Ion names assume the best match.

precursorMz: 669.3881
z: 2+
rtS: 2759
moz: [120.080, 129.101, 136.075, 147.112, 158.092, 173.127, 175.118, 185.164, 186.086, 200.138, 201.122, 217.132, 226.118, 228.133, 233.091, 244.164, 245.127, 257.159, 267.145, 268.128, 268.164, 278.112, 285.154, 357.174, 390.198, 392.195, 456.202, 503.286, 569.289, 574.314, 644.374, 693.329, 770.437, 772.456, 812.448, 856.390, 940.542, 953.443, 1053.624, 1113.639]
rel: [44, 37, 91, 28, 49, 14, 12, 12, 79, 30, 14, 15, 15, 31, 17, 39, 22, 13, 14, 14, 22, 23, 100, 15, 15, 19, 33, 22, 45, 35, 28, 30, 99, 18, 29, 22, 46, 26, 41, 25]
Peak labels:
147.112 → y1
390.198 → y3
574.314 → y5
770.437 → y7
940.542 → y9
1053.624 → y10
186.086 → b2
285.154 → b3
129.101 → y1-18
267.145 → b3-18
268.128 → b3-17
158.092 → a2
257.159 → a3
268.164 → internal GLP
357.174 → internal LQD
Call: NAVLGLPVALQDK
Assignment confidence: 99%
PTMs: none; Molecular formula: C60H104N16O18; Error: -7.3 ppm; Cleavages seen: 7 of 12; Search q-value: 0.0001; Protein: A-kinase anchor protein 13 (AKAP13, Q12802); Protein positions: 1127-1139; Species: Homo sapiens; Order not shown by the fragments: N1-A2, G5-L6, P7-V8, A9-L10, Q11-D12

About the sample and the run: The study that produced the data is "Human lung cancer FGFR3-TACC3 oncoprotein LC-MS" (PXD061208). Source organism: Homo sapiens. Sample conditions: strain: A549; material: cell lysate immunoprecipitate; extract: anti-FLAG immunoprecipitation. Protein digestion was performed with trypsin. Setup: Orbitrap Exploris 480, HCD.